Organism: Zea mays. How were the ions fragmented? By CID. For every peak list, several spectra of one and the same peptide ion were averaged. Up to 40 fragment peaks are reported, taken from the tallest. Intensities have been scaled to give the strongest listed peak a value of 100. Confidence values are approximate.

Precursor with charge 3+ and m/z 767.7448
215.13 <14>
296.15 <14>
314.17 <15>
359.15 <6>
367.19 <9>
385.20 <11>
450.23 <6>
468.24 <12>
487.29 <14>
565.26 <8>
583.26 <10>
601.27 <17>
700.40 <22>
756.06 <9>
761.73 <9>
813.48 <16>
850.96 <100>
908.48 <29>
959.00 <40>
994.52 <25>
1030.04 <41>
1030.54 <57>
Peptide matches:
1. EIAATDPPEHLNSLLNVLQAR: 90%
PTMs: none
Calculated mass: 2300.2125 Da
Matched intensity: 95%
Stretches of unproven order: E1-I2, P7-L14, N16-V17, L18-R21
Fragment annotation: 215.13 [a2], 296.15 [b3-H2O], 314.17 [b3], 359.15 [int. AATD], 367.19 [b4-H2O], 385.20 [b4], 468.24 [b5-H2O], 487.29 [y4], 583.26 [b6-H2O], 601.27 [b6], 700.40 [y6], 761.73 [precursor-H2O^3], 813.48 [y7], 850.96 [y15^2], 908.48 [y16^2], 959.00 [y17^2], 994.52 [y18^2], 1030.04 [y19^2], 1030.54 [y19^2 iso1]